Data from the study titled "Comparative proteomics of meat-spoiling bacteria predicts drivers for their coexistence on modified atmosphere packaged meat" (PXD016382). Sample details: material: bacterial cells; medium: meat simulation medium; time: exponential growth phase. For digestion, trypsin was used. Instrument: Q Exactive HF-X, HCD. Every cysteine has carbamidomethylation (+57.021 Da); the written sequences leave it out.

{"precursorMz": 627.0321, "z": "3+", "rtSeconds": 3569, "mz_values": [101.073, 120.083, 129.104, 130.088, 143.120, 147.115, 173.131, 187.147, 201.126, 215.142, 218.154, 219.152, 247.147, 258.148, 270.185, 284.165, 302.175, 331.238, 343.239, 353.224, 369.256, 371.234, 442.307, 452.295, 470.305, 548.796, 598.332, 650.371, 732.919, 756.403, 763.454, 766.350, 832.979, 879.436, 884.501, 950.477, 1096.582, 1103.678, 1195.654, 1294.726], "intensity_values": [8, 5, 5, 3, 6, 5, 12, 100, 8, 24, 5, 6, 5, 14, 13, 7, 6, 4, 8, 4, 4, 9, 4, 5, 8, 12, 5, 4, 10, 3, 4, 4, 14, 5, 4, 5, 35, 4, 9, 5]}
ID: TLSLGLVVPDKFYDLAK
Estimated confidence: firm, 99%
Modifications: none; Theoretical neutral mass: 1878.0503 Da; Precursor error: +12.9 ppm; Share of listed intensity explained: 79%; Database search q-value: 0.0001; Precursor neutral mass: 1878.074 Da
Assignments: 187.147 -> a2; 1096.582 -> y9; 215.142 -> b2; 832.979 -> y15++; 258.148 -> int(SLG); 270.185 -> int(GLV); 548.796 -> y9++; 732.919 -> y13++; 371.234 -> int(LSLG); 1195.654 -> y10; 201.126 -> y2-NH3; 284.165 -> b3-H2O; 302.175 -> b3; 147.115 -> y1; 120.083 -> imm. F; 129.104 -> y1-H2O; 1294.726 -> y11; 218.154 -> y2; 598.332 -> y10++; 331.238 -> y3; 369.256 -> int(GLVV); 766.350 -> int(PDKFYD); 884.501 -> y7; 130.088 -> y1-NH3; 756.403 -> y6